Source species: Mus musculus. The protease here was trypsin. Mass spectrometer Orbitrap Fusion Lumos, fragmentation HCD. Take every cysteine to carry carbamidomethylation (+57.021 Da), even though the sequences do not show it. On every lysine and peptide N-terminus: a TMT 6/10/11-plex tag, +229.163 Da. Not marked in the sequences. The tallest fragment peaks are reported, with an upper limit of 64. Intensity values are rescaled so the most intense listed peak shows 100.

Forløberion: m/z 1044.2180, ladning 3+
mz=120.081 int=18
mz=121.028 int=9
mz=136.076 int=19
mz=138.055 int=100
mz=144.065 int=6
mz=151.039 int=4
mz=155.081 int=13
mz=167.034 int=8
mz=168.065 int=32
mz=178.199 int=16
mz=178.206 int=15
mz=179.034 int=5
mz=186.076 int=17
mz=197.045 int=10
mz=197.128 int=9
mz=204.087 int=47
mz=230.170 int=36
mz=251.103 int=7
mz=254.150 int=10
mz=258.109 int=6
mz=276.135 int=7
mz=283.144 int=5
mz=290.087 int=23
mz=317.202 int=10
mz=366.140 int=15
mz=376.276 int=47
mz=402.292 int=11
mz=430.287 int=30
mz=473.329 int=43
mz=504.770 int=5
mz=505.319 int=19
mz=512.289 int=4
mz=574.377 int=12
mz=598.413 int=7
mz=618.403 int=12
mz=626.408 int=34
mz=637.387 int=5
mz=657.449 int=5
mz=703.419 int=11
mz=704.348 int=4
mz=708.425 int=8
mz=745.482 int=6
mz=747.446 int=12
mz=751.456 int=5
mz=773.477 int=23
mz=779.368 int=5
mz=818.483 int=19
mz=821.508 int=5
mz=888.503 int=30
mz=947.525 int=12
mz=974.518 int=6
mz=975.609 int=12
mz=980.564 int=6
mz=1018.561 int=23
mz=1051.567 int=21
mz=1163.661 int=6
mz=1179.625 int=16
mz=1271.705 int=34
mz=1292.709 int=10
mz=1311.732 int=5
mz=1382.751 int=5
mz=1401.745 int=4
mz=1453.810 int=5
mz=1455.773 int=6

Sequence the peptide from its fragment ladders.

The precursor, m/z 1044.2180 with charge state 3+, has neutral mass 3129.632 Da.

The y series goes from the C-terminus, and its starting value is water plus a proton (19.018):
y1 376.276: +357.258 = K(+229.16)
y2 505.319: +129.043 = E
y3 618.403: +113.084 = L/I
y4 747.446: +129.043 = E
y5 818.483: +71.037 = A
y6 947.525: +129.042 = E
y7 1018.561: +71.036 = A
y 1271.705: +253.144 = a gap, perhaps P + R
Last y ion to MH+: 1858.93 = an unassigned stretch

The b-ion series, read from the N-terminus, with a start of 1.007 (one proton):
b1 317.202: +316.195 = S with the terminal +229.16
b2 430.287: +113.085 = L/I
b4 626.408: +196.121 = a gap, perhaps P + V
b5 773.477: +147.069 = F
b6 888.503: +115.026 = perhaps D
b7 1051.567: +163.064 = Y
b8 1179.625: +128.058 = Q
b9 1292.709: +113.084 = L/I
b10 1455.773: +163.064 = Y

The complement of y 1271.705 lies 404.17 from b 1455.773: an unassigned stretch

The steps fix SL{196.121}F{115.026}YQLY{404.17}{253.144}AEAELEK, where a mass stands for residues that they leave open. Mass does not tell L from I, so L stands for either.

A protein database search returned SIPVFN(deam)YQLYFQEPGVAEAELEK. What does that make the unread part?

The gap of 196.121 is PV, calculated 196.121.
The gap of 115.026 is N(deam), calculated 115.027.
The gap of 404.17 is FQE, calculated 404.170.
The gap of 253.144 is PGV, calculated 253.143.
Peptide mass: 3129.632 Da (calculated).

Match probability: 0.99
Fragment matches: 120.081 -> Imm-F; 136.076 -> Imm-Y; 155.081 -> internal PG; 197.128 -> internal PV; 230.170 -> whole tag; 254.150 -> internal PGV; 258.109 -> internal QE; 276.135 -> internal FQ; 317.202 -> b1; 376.276 -> y1; 402.292 -> a2; 430.287 -> b2; 505.319 -> y2; 598.413 -> a4; 618.403 -> y3; 626.408 -> b4; 745.482 -> a5; 747.446 -> y4; 773.477 -> b5; 818.483 -> y5; 888.503 -> b6; 947.525 -> y6; 1018.561 -> y7; 1051.567 -> b7; 1179.625 -> b8; 1271.705 -> y10; 1292.709 -> b9; 1455.773 -> b10